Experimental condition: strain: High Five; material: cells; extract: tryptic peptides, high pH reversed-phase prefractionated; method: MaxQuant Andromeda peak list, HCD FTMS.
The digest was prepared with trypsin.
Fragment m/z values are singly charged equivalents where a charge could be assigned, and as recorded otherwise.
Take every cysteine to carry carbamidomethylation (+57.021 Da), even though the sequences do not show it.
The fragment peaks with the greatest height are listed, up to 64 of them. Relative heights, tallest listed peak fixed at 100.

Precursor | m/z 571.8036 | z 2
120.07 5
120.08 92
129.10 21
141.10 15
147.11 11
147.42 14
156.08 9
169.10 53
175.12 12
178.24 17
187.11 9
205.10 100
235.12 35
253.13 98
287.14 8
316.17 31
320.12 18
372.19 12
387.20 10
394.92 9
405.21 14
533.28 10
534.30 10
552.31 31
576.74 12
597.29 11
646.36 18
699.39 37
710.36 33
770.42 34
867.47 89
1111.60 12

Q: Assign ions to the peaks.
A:
  205.10 b(2)
  253.13 y(2)
  120.08 Imm-F
  867.47 y(8)
  169.10 internal-AP
  699.39 y(6)
  235.12 y(2)-H2O
  770.42 y(7)
  316.17 internal-PAF
  552.31 y(5)
  141.10 internal-AP-CO
  405.21 internal-AFVS
  534.30 y(5)-H2O
  387.20 internal-APAF
  187.11 internal-VS
  156.08 y(1)

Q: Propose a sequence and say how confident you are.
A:
#1 FGAPAFVSLPH (99%)

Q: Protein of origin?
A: SFRICE_026546 (SFRICE_026546, A0A2H1W793, Spodoptera frugiperda), residues 344 to 354 (other genes whose proteins hold it: 3).